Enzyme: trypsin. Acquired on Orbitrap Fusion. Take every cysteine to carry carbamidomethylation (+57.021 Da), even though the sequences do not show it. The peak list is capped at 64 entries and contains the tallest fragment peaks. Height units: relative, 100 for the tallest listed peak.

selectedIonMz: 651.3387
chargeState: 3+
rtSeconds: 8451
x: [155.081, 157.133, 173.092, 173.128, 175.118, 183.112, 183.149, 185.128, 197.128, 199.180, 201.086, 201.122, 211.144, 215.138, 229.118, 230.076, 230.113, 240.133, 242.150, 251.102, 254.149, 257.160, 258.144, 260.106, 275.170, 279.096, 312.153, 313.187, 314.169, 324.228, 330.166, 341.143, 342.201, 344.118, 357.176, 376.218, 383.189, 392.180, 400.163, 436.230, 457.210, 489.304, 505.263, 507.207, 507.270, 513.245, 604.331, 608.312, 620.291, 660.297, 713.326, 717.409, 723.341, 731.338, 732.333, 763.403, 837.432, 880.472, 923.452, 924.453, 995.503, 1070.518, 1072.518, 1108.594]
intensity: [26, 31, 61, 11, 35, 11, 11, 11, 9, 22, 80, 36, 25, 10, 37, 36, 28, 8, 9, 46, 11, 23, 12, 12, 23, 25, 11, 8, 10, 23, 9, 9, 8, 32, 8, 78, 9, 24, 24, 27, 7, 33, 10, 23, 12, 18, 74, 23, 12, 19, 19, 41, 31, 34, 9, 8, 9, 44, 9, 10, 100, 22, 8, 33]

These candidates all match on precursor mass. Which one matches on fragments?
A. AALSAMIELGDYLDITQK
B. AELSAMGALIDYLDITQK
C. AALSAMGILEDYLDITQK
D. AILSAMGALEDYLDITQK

B, namely AELSAMGALIDYLDITQK.

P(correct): 99%
Peak identities:
  995.503 y8
  201.086 b2
  376.218 y3
  604.331 y5
  173.092 a2
  251.102 int. DY-CO
  880.472 y7
  717.409 y6
  229.118 int. ID
  201.122 int. LS
  731.338 b8
  1108.594 y9
  489.304 y4
  157.133 int. AL-CO
  230.113 int. TQ
  279.096 int. DY
  392.180 int. IDY
  257.160 y2-H2O
  507.207 int. DYLD
  275.170 y2
  660.297 b7
  713.326 b8-H2O
  258.144 y2-NH3
  260.106 int. AMG
  183.112 int. LS-H2O
  173.128 int. LS-CO
  185.128 int. AL
  312.153 int. ELS-H2O
  314.169 b3
  505.263 int. LIDY
  215.138 int. IT
  242.150 int. GAL
  197.128 int. IT-H2O
  383.189 b4-H2O
  330.166 int. ELS
  1072.518 b11
  342.201 int. LID
Looks chimeric with: DNNLPLIVFSLDTAGGFR/3 at m/z 650.34, with y1 175.118, b2 230.076, b3 344.118, y4 436.230, y6 608.312, y7 723.341, y9 923.452, y10 1070.518